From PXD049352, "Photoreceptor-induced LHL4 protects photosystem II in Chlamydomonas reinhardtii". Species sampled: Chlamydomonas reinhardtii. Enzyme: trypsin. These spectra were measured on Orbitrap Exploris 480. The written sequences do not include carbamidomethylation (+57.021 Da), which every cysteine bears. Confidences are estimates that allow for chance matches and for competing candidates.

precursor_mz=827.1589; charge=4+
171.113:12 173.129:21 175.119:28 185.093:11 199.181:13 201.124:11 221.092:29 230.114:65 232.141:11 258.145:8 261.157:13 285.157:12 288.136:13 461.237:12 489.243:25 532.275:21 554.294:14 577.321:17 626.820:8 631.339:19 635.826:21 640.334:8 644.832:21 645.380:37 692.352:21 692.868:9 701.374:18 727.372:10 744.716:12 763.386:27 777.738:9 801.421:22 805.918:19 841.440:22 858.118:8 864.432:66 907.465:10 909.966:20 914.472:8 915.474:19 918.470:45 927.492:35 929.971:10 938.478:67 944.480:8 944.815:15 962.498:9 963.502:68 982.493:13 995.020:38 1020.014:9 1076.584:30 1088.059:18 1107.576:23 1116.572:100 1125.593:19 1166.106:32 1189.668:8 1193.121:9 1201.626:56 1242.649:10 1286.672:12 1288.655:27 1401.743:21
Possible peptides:
1) TGAMNSGDGIAVGWLGHASFKDQEGRELFVR: confident, 99%
Molecular formula: C144H221N43O45S; Precursor mass error: +0.5 ppm; Intensity explained: 42%; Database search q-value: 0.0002; Species: Chlamydomonas reinhardtii; Order not fixed by the main ion series: T1-A3, G7-D8, G9-I10, S19-V30
Peaks accounted for: y1+ 175.119, y13++ 805.918, y14++ 841.440, y15++ 909.966, y16++ 938.478, y17++ 995.020, y18++ 1088.059, y19++ 1116.572, y19+++ 744.716, y20++ 1166.106, y20+++ 777.738, y21++ 1201.626, y21+++ 801.421, y23++ 1286.672, y23+++ 858.118, y25+++ 915.474, y26+++ 944.480, y27+++ 982.493, b3+ 230.114, y16-NH3++ 929.971, internal-GI 171.113, y26+++ iso1 944.815